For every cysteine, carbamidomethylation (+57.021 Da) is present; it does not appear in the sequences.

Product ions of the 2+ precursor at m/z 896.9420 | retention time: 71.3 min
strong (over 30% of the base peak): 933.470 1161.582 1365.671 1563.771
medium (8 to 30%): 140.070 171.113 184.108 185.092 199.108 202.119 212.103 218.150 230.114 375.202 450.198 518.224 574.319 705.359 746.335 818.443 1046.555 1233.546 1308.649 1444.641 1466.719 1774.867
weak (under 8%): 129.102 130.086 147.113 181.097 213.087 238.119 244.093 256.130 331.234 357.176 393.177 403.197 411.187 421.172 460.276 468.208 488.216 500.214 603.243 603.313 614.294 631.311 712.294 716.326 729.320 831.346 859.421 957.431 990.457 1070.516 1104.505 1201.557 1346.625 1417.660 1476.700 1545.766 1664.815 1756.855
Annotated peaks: 129.102 y1-H2O, 130.086 y1-NH3, 147.113 y1, 171.113 int. TP-CO, 181.097 int. TP-H2O, 199.108 int. TP, 202.119 a2, 212.103 b2-H2O, 213.087 b2-NH3, 218.150 y2, 230.114 b2, 238.119 int. PTG-H2O, 244.093 int. NE, 256.130 int. PTG, 331.234 y3, 357.176 int. NEI, 403.197 int. PTGF, 411.187 b4-NH3, 421.172 int. TGFD, 460.276 y4, 468.208 b5-NH3, 488.216 int. LMNE, 518.224 int. PTGFD, 574.319 y5, 614.294 b6-H2O, 631.311 int. PTGFDI, 705.359 y6, 729.320 b7-H2O, 818.443 y7, 933.470 y8, 957.431 b9-H2O, 1046.555 y9, 1070.516 b10-H2O, 1161.582 y10, 1201.557 b11-H2O, 1308.649 y11, 1365.671 y12, 1444.641 b13-H2O, 1466.719 y13, 1545.766 y14-H2O, 1563.771 y14, 1664.815 y15
Putative IDs:
- QTPTGFDIDLMNEIAK (prob. 0.99)
Precursor mass error: -1.0 ppm | Intensity explained: 77% | Neutral mass: 1791.869 Da | Stretches of unproven order: none

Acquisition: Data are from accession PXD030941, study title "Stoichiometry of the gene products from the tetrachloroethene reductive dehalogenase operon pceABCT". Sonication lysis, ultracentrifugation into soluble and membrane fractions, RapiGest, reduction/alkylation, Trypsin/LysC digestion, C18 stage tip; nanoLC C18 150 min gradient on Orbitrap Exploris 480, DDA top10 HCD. The protease here was trypsin. Instrument: Orbitrap Exploris 480.